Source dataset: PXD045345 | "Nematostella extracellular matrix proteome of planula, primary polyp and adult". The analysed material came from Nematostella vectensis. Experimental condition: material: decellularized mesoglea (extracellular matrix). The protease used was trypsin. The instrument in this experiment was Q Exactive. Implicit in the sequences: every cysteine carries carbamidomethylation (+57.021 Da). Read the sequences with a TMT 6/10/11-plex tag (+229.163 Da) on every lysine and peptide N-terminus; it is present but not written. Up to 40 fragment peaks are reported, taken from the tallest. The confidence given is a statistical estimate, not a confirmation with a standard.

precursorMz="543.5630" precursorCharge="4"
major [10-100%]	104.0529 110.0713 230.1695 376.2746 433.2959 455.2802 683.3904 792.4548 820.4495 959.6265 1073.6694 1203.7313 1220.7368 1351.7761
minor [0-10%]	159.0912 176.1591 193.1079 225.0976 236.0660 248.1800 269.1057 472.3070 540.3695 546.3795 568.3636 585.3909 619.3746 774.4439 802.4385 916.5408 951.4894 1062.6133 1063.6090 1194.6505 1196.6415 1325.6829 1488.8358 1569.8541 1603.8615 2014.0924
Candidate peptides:
1. PQIDHMFNKPEK (prob. 99%)
Mods: only the fixed ones; Formula: C90[13C]12H162N21[15N]3O25S; Monoisotopic mass: 2170.2177 Da; Precursor error: +2.4 ppm; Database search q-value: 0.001; Protein's organism: Nematostella vectensis
Peak annotations: 104.05 -> Imm-M | 110.07 -> Imm-H | 230.17 -> tag ion | 269.11 -> int(HM) | 376.27 -> y1 | 455.28 -> b2 | 472.31 -> int(NK) | 540.37 -> a3 | 568.36 -> b3 | 619.37 -> int(FNK) | 683.39 -> b4 | 792.45 -> a5 | 802.44 -> y9^2 | 820.45 -> b5 | 951.49 -> b6 | 959.63 -> y4 | 1073.67 -> y5 | 1220.74 -> y6 | 1351.78 -> y7 | 1488.84 -> y8 | 1569.85 -> b9 | 1603.86 -> y9